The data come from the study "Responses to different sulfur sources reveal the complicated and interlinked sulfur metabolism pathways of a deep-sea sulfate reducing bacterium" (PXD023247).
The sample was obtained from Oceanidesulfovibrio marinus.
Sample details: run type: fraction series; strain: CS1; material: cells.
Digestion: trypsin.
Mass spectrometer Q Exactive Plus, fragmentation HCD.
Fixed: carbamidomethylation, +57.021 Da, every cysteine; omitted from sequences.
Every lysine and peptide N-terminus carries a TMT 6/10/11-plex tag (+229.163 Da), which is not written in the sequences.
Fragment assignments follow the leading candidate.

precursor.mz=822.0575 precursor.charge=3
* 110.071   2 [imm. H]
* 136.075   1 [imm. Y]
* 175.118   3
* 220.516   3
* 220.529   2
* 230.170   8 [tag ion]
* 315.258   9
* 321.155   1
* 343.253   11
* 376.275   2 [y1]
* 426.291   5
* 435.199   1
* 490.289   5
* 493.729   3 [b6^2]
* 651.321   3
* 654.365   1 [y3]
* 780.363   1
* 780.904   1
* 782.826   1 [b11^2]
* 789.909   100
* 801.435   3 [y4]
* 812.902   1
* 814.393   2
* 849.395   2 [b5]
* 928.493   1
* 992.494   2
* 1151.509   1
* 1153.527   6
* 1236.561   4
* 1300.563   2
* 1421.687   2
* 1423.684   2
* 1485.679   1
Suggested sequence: DQNFDHYQDDGVFYDK (0.90)
Molecular formula: C105[13C]8H156N24[15N]2O36; Error: +4.9 ppm; Bonds covered: 6 of 15; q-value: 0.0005; Order not fixed by the main ion series: D1-D5, Y7-G11, Y14-D15